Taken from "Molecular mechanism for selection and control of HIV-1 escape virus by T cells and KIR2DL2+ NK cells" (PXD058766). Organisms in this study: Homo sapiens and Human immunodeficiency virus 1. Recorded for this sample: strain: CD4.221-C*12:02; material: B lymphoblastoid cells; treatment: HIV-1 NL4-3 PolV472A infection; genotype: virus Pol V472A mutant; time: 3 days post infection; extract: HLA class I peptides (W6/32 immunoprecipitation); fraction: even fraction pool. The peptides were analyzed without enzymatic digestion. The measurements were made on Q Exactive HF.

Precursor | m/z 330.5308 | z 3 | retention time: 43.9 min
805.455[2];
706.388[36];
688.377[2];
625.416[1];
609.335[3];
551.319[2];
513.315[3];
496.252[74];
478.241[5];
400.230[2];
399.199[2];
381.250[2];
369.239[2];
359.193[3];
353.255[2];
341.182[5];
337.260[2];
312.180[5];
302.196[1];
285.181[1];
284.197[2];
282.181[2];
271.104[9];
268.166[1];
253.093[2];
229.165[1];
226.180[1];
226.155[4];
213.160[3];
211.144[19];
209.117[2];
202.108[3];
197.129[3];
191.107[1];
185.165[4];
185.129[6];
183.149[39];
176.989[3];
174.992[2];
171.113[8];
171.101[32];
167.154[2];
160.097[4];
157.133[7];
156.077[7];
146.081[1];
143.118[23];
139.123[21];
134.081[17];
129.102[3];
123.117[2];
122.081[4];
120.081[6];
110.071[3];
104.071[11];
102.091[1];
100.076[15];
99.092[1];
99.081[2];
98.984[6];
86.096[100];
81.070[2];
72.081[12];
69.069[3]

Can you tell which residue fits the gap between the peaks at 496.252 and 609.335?
The two peaks differ by 113.083; this matches leucine or isoleucine (L/I), residue mass 113.084.

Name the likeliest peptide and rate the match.
IAVPIPKDH (confidence 0.99)

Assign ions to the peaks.
y1+ (156.077), y2+ (271.104), y3+ (399.199), y4+ (496.252), y5+ (609.335), y6+ (706.388), y7+ (805.455), b2+ (185.129), b3+ (284.197), b4+ (381.250), y2-H2O+ (253.093), y4-H2O+ (478.241), y6-H2O+ (688.377), a2+ (157.133), a4+ (353.255), int. AV-CO (143.118), int. AV (171.113), int. PI-CO (183.149), int. VP (197.129), int. PI (211.144), int. PK (226.155), int. AVP (268.166), int. PKD (341.182), int. PIPKD (551.319), immonium V (72.081), immonium L/I (86.096), immonium H (110.071)

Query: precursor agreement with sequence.
m/z (calc) = 330.5308; error = 0.0 ppm.

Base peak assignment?
For m/z 86.096, the assignment is immonium L/I: the immonium ion of leucine or isoleucine.

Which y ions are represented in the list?
y1, y2, y3, y4, y5, y6 and y7.

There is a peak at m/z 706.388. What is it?
The annotation at m/z 706.388 is y6+, which stands for the last 6 residues (PIPKDH), charge 1+.